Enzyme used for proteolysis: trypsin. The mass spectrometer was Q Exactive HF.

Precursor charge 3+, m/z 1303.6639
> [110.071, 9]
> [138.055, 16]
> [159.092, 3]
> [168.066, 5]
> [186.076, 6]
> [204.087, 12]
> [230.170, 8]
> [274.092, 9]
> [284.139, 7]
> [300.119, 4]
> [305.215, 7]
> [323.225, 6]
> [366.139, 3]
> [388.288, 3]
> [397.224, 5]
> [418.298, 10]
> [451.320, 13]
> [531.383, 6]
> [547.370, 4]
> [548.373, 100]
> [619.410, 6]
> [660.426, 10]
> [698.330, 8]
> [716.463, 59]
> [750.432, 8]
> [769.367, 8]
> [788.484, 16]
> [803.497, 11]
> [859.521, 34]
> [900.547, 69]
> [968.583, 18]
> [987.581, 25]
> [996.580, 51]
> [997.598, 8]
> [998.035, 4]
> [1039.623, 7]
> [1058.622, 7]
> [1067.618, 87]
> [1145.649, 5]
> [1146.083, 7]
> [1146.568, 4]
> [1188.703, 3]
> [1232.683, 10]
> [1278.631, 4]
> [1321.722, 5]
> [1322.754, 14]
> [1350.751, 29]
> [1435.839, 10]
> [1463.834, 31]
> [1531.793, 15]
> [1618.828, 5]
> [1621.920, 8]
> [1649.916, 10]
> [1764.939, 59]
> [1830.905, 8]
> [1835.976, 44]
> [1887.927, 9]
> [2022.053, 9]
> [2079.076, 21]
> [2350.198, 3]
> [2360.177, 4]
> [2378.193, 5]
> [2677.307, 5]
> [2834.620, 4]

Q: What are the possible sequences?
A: {"[TMTpro]-LLEQAHAPWLWDAWGPDSPSDSSASPSPAPK[TMTpro]": "99%"}

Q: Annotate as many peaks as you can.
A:
ion	m/z
immonium H	110.071
immonium W	159.092
int(PW)	284.139
int(PDS)	300.119
intact tag	305.215
int(PWL)	397.224
b1	418.298
y1	451.320
b2	531.383
y2	548.373
y3	619.410
b3	660.426
int(PWLWD)	698.330
y4	716.463
int(PWLWDA)	769.367
b4	788.484
y5	803.497
b5	859.521
y6	900.547
a6	968.583
y7	987.581
b6	996.580
a7	1039.623
y8	1058.622
b7	1067.618
y9	1145.649
b17 2+	1146.083
y10	1232.683
a9	1322.754
b9	1350.751
a10	1435.839
b10	1463.834
y13	1531.793
y14	1618.828
a11	1621.920
b11	1649.916
b12	1764.939
y16	1830.905
b13	1835.976
y17	1887.927
b14	2022.053
b15	2079.076
a18	2350.198
b18-H2O	2360.177
b18	2378.193
b21	2677.307